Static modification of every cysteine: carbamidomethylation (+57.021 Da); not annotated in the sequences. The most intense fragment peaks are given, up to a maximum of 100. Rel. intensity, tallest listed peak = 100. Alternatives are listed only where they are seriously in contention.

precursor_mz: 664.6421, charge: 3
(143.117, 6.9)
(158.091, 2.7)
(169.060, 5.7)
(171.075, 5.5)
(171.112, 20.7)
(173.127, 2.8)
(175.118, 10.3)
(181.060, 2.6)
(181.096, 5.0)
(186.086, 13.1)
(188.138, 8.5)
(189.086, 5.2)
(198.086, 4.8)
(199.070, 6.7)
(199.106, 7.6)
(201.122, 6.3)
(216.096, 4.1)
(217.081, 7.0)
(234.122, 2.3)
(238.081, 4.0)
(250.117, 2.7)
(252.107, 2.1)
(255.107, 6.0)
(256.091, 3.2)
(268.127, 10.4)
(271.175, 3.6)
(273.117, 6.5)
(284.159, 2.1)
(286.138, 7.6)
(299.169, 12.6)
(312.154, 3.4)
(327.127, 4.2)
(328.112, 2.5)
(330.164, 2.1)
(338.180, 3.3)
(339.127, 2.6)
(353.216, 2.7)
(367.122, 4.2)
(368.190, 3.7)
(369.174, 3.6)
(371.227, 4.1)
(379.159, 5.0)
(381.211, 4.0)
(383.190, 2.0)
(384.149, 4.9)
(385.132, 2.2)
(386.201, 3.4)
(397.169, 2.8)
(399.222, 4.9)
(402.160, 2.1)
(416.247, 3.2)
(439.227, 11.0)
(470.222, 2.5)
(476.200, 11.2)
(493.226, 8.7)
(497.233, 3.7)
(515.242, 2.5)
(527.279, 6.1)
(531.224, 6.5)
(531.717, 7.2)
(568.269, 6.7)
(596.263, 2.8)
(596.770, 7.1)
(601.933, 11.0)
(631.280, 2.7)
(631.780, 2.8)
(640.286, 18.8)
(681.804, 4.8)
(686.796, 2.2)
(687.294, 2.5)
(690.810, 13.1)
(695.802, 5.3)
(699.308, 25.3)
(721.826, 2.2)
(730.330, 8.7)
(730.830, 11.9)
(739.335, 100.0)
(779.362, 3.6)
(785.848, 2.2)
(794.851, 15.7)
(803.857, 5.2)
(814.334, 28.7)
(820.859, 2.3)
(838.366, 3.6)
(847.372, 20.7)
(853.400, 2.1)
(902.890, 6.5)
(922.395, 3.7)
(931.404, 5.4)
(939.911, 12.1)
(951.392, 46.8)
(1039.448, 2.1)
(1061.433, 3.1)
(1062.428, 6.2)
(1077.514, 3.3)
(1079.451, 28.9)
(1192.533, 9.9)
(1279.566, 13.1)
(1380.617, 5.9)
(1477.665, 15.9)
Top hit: LGQSEPTSLQHDMETYR 99%
Modifications: none
Calculated monoisotopic mass: 1990.9055 Da
Mass error: -0.5 ppm
Bond coverage: 16 of 16
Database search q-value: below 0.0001
From protein: Transketolase (TKTL2, A0A671USA3)
Taxon: Sparus aurata
Stretches of unproven order: none
Fragment annotation: 175.12 (y1 +R) | 338.18 (y2 +Y) | 439.23 (y3 +T) | 568.27 (y4 +E) | 699.31 (y5 +M) | 814.33 (y6 +D) | 951.39 (y7 +H) | 476.20 (y7 2+) | 1079.45 (y8 +Q) | 1192.53 (y9 +L) | 596.77 (y9 2+) | 1279.57 (y10 +S) | 640.29 (y10 2+) | 1380.62 (y11 +T) | 690.81 (y11 2+) | 1477.67 (y12 +P) | 739.34 (y12 2+) | 803.86 (y13 2+ +E) | 847.37 (y14 2+ +S) | 939.91 (y16 2+ +GQ) | 171.11 (b2 +LG) | 299.17 (b3 +Q) | 386.20 (b4 +S) | 515.24 (b5 +E) | 158.09 (y1-NH3) | 1061.43 (y8-H2O) | 1062.43 (y8-NH3) | 531.22 (y8-H2O 2+) | 531.72 (y8-NH3 2+) | 631.28 (y10-H2O 2+) | 681.80 (y11-H2O 2+) | 730.33 (y12-H2O 2+) | 794.85 (y13-H2O 2+) | 838.37 (y14-H2O 2+) | 902.89 (y15-NH3 2+) | 931.40 (y16-NH3 2+) | 368.19 (b4-H2O) | 369.17 (b4-NH3) | 497.23 (b5-H2O) | 143.12 (a2) | 271.18 (a3) | 171.08 (internal TS-H2O) | 173.13 (internal SL-CO) | 181.10 (internal PT-H2O) | 186.09 (internal GQ) | 189.09 (internal TS) | 198.09 (internal QS-H2O) | 199.07 (internal SE-H2O) | 199.11 (internal PT) | 201.12 (internal SL) | 216.10 (internal QS) | 217.08 (internal SE) | 255.11 (internal GQS-H2O) | 268.13 (internal PTS-H2O) | 273.12 (internal GQS) | 286.14 (internal PTS) | 399.22 (internal PTSL) | 402.16 (internal GQSE) | 527.28 (internal PTSLQ) | 631.78 (y10-H2O 2+ isotope) | 730.83 (y12-H2O 2+ isotope)

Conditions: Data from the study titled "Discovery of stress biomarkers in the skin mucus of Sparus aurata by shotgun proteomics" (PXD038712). Biological source: Sparus aurata. The sample: material: skin mucus; treatment: repeated net-handling. Proteolysis: trypsin. What were the spectra measured on? Q Exactive.